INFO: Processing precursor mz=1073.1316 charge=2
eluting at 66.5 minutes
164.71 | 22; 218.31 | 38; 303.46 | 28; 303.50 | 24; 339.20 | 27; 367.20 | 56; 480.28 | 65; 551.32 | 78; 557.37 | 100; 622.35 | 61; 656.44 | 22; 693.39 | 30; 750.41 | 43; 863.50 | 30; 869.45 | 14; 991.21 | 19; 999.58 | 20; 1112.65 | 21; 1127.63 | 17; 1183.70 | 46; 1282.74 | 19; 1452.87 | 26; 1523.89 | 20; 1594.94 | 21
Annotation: a4+ at 339.20 | b4+ at 367.20 | b5+ at 480.28 | b6+ at 551.32 | y5+ at 557.37 | b7+ at 622.35 | y6+ at 656.44 | b8+ at 693.39 | b9+ at 750.41 | b10+ at 863.50 | y9+ at 999.58 | y10+ at 1112.65 | y11+ at 1183.70 | y12+ at 1282.74 | y14+ at 1452.87 | y15+ at 1523.89 | y16+ at 1594.94
Proposed peptides:
- [Gln->pyro-Glu]-QVGVLAAAGLVALDEVVPLLSK	0.99
PTMs: cyclisation to pyroglutamate on the N-terminus | Chemical formula: C99H169N23O29 | Precursor error: +1.4 ppm | Bond coverage: 12 of 21 | Protein's organism: Drosophila melanogaster | Order not shown by the fragments: Q1-V4, D14-V16, P18-K22

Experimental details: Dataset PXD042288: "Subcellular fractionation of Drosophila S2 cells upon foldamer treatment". Material from Drosophila melanogaster was analysed. Sample details: material: cultured cells; medium: Schneider's Drosophila medium; time: 48 h. For digestion, trypsin was used. Measured on Q Exactive HF (HCD).